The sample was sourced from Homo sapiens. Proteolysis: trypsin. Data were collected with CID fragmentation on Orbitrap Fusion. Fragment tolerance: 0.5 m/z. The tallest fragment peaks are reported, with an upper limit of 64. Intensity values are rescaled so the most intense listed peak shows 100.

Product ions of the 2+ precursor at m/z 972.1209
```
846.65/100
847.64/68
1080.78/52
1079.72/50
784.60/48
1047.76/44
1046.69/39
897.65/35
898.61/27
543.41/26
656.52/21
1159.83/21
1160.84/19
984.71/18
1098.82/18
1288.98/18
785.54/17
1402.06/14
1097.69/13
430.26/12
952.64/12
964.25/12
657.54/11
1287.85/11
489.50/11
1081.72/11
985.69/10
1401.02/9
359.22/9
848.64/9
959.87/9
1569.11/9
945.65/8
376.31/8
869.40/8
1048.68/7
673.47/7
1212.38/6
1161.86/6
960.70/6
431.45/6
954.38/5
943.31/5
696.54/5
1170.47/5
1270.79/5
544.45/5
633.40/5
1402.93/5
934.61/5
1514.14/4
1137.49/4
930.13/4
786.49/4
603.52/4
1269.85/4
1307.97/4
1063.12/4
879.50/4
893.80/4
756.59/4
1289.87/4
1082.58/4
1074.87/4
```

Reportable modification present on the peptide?
Yes, the peptide has a TMT 6/10/11-plex tag on the N-terminus and a TMT 6/10/11-plex tag on K13.

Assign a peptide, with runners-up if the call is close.
[TMT6plex]-EALLQISIPFLLK[TMT6plex]
Certainty: confident, 99%
Other candidates: none in contention

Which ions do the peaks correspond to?
y5+ 846.65; y5+ iso1 847.64; b8-NH3+ 1080.78; b8-H2O+ 1079.72; b5+ 784.60; y7+ 1046.69; b6+ 897.65; b3+ 543.41; b4+ 656.52; y8+ 1159.83; y8+ iso1 1160.84; b7+ 984.71; b5+ iso1 785.54; b8+ 1097.69; b2+ 430.26; b4+ iso1 657.54; y9+ 1287.85; y2+ 489.50; b8-NH3+ iso1 1081.72; b7+ iso1 985.69; y10+ 1401.02; b1+ 359.22; y6+ 959.87; y1+ 376.31; y6+ iso1 960.70; y9-NH3+ 1270.79; b3+ iso1 544.45; y11+ 1514.14; y9-H2O+ 1269.85; b6-H2O+ 879.50; a5+ 756.59

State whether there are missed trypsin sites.
It has none.

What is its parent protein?
Protein Niban 2 (NIBAN2, Q96TA1), residues 494 to 506.

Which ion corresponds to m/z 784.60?
The ion b5+ gives the peak at m/z 784.60; it corresponds to the first 5 residues (EALLQ), charge 1+.